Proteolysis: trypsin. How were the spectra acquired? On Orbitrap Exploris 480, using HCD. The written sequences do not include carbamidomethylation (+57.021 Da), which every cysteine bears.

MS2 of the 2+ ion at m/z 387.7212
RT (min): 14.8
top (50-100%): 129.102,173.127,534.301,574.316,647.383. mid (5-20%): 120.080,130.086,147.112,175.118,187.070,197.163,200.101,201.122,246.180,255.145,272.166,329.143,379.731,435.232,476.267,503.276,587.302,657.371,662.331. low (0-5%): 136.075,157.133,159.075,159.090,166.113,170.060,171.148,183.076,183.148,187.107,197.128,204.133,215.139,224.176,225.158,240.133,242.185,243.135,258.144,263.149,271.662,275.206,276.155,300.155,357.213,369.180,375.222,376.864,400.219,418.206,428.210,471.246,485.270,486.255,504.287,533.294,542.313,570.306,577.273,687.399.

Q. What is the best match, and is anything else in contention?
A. SLAQEVK (0.99)

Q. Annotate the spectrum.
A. 129.102 is y1-H2O+, 130.086 is y1-NH3+, 147.112 is y1+, 173.127 is a2+, 201.122 is b2+, 246.180 is y2+, 329.143 is AQE internal, 357.213 is y3-H2O+, 375.222 is y3+, 400.219 is b4+, 428.210 is AQEV internal, 485.270 is y4-H2O+, 486.255 is y4-NH3+, 503.276 is y4+, 574.316 is y5+, 687.399 is y6+

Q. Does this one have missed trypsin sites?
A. None present.

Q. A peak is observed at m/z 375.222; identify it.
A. m/z 375.222 = y3+; the last 3 residues (EVK), charge 1+.

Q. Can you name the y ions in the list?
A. y1, y2, y3, y4, y5 and y6.